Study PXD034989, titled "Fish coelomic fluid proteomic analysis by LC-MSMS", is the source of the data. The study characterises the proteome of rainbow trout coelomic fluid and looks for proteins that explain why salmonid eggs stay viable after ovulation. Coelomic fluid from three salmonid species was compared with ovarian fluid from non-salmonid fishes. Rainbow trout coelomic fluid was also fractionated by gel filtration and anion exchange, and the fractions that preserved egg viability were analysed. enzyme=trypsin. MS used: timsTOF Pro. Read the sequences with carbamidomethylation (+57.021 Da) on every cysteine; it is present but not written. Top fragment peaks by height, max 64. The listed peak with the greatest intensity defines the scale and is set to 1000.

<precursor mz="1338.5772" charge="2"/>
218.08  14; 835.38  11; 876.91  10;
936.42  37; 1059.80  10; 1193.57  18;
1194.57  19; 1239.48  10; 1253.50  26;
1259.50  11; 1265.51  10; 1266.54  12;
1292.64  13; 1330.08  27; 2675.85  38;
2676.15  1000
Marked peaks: 835.38 -> y(7) | 876.91 -> y(16)^2+ | 936.42 -> y(8) | 1193.57 -> y(11) | 1194.57 -> y(11) M+1 | 1292.64 -> y(12) | 1330.08 -> parent-NH3^2+ | 2676.15 -> parent
Call: ESSENTEFNM(+15.99)AQVASVTQQESSEK, probability 60%; another sequence or form, probability 40%
Neutral mass: 2675.140 Da